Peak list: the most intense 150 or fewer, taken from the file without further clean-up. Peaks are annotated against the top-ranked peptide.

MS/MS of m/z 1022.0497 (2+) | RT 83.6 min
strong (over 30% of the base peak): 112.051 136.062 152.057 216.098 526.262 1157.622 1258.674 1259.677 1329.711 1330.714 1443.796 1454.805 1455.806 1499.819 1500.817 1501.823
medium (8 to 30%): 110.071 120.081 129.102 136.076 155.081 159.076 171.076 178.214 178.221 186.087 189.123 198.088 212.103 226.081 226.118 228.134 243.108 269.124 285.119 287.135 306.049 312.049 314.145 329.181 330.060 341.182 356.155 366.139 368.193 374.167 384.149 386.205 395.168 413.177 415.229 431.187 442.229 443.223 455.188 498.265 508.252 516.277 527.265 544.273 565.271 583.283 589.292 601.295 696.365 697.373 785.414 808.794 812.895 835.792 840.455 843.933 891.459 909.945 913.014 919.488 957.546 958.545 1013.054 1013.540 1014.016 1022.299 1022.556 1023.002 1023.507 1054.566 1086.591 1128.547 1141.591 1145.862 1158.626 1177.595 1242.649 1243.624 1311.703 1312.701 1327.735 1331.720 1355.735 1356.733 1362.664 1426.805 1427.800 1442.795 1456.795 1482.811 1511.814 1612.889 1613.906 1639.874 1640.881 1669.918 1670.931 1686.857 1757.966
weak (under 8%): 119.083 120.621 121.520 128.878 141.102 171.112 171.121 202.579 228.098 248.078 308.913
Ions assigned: b2+ at 159.076 | y2-H2O+ at 171.112 | int(GQ) at 186.087 | y2+ at 189.123 | b3-H2O+ at 198.088 | b3+ at 216.098 | int(GLG) at 228.134 | int(GQG) at 243.108 | b4-H2O+ at 269.124 | b4+ at 287.135 | int(GQGA) at 314.145 | y4-H2O+ at 329.181 | b5-H2O+ at 356.155 | b5+ at 374.167 | y5-H2O+ at 386.205 | b6-H2O+ at 413.177 | b6+ at 431.187 | a7+ at 516.277 | b7-H2O+ at 526.262 | b7-H2O+ isotope at 527.265 | b7+ at 544.273 | b8-H2O+ at 583.283 | y7+ at 589.292 | b8+ at 601.295 | b9-H2O+ at 696.365 | b9-H2O+ isotope at 697.373 | b10+ at 785.414 | y10+ at 957.546 | y10+ isotope at 958.545 | prec-NH3++ at 1013.540 | y11+ at 1086.591 | y12+ at 1157.622 | y12+ isotope at 1158.626 | b14+ at 1242.649 | y13+ at 1258.674 | y13+ isotope at 1259.677 | y14-H2O+ at 1311.703 | y14-H2O+ isotope at 1312.701 | a15+ at 1327.735 | y14+ at 1329.711 | y14+ isotope at 1330.714 | y14+ 2nd isotope at 1331.720 | b15+ at 1355.735 | b15+ isotope at 1356.733 | a16+ at 1426.805 | a16+ isotope at 1427.800 | y15+ at 1442.795 | y15+ isotope at 1443.796 | b16+ at 1454.805 | b16+ isotope at 1455.806 | y16+ at 1499.819 | y16+ isotope at 1500.817 | y16+ 2nd isotope at 1501.823 | b17+ at 1511.814 | y17+ at 1612.889 | y17+ isotope at 1613.906 | b18+ at 1639.874 | b18+ isotope at 1640.881 | y18+ at 1669.918 | y18+ isotope at 1670.931
Match: TGGASGLGLATAERLVGQGASAV 0.99
Modified residues: none; Monoisotopic mass: 2042.0756 Da; Cleavages seen: 18 of 22; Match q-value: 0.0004; Organism: Homo sapiens; Neutral mass: 2042.085 Da

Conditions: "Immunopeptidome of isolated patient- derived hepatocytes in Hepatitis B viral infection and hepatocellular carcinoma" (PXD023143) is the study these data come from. organism=Homo sapiens. Sample details: extract: HLA-I bound peptides (immunoprecipitation). Peptides analyzed as is, no protease digest. Instrument = Orbitrap Fusion Lumos; fragmentation = HCD.